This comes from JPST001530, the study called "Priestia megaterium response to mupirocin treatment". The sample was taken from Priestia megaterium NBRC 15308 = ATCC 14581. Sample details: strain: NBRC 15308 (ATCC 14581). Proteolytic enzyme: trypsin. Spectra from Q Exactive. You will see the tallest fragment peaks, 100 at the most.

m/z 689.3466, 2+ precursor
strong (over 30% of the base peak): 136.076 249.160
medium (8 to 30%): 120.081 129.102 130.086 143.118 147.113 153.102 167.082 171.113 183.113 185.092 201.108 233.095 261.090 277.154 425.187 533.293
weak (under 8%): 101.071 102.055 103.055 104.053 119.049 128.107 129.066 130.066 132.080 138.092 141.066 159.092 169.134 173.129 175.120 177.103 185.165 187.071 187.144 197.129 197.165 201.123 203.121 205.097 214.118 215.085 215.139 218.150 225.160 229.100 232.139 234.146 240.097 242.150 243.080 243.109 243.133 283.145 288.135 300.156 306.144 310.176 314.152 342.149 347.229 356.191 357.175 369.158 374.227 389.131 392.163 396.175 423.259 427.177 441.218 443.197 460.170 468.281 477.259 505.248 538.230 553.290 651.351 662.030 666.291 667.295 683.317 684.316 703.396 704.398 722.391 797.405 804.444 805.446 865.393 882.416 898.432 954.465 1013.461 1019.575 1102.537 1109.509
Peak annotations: [(147.113, "y(1) +K"), (310.176, "y(2) +Y"), (441.218, "y(3) +M"), (683.317, "y(5) +QN"), (954.465, "y(8) +GTI"), (277.154, "b(2) +LY"), (129.102, "y(1)-H2O"), (130.086, "y(1)-NH3"), (538.230, "y(4)-NH3"), (666.291, "y(5)-NH3"), (249.160, "a(2)"), (288.135, "internal-FGT-H2O"), (306.144, "internal-FGT"), (356.191, "internal-IQN"), (101.071, "Imm-Q"), (104.053, "Imm-M"), (120.081, "Imm-F"), (136.076, "Imm-Y")]
Interpretation: LYFGTIQNMYK (0.98)
Precursor mass error: -0.9 ppm; Organism: Priestia megaterium
Probable co-eluting peptide: EMVTLTGIGELSK, charge 2, m/z 689.37; its peaks: y(2) 234.146, b(2) 261.090, y(3) 347.229, y(5) 533.293, y(7) 703.396, y(8) 804.444